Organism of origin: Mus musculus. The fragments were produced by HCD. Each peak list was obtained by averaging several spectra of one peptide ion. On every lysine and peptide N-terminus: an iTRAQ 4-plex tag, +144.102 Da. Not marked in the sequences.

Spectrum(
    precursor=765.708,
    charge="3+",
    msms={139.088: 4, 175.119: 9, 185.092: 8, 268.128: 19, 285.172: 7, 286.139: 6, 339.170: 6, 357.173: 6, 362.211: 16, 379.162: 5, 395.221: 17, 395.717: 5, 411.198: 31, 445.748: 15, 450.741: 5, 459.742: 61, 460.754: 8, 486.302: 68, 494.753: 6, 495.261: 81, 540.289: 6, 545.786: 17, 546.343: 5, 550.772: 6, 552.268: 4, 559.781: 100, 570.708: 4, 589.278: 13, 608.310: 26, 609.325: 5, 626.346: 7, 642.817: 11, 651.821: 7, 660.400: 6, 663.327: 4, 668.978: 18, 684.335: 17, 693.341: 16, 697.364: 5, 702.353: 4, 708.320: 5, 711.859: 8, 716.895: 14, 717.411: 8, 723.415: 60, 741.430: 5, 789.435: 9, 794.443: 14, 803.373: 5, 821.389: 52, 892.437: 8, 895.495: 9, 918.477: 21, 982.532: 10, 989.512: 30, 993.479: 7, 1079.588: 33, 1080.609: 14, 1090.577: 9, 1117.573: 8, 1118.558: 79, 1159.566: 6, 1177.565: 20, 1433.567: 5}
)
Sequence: KENEEAEPSTAPGT[+79.9663]PTLR, probability 0.99
Modified residues: phosphorylation on T14 | Explained intensity: 84% | Source protein: ATP-binding cassette sub-family C member 4 (Abcc4, E9Q236) | Location: 633-650 | Taxon: Mus musculus | Stretches of unproven order: K1-E2, P12-T14, P15-L17
Interpreted peaks: 175.119 y1+; 486.302 y4+; 821.389 y7+; 411.198 y7++; 892.437 y8+; 993.479 y9+; 1177.565 y11+; 589.278 y11++; 546.343 b2+; 660.400 b3+; 789.435 b4+; 395.221 b4++; 918.477 b5+; 459.742 b5++; 989.512 b6+; 495.261 b6++; 1118.558 b7+; 559.781 b7++; 608.310 b8++; 651.821 b9++; 702.353 b10++; 285.172 y5-H3PO4++; 723.415 y7-H3PO4+; 803.373 y7-H2O+; 362.211 y7-H3PO4++; 794.443 y8-H3PO4+; 895.495 y9-H3PO4+; 982.532 y10-H3PO4+; 1079.588 y11-H3PO4+; 1159.566 y11-H2O+; 540.289 y11-H3PO4++; 450.741 b5-H2O++; 550.772 b7-H2O++; 642.817 b9-H2O++; 693.341 b10-H2O++; 1090.577 a7+; 185.092 int(PS); 268.128 int(PST-H2O); 286.139 int(PST); 357.173 int(PSTA); 395.717 b4++ 13C; 1080.609 y11-H3PO4+ 13C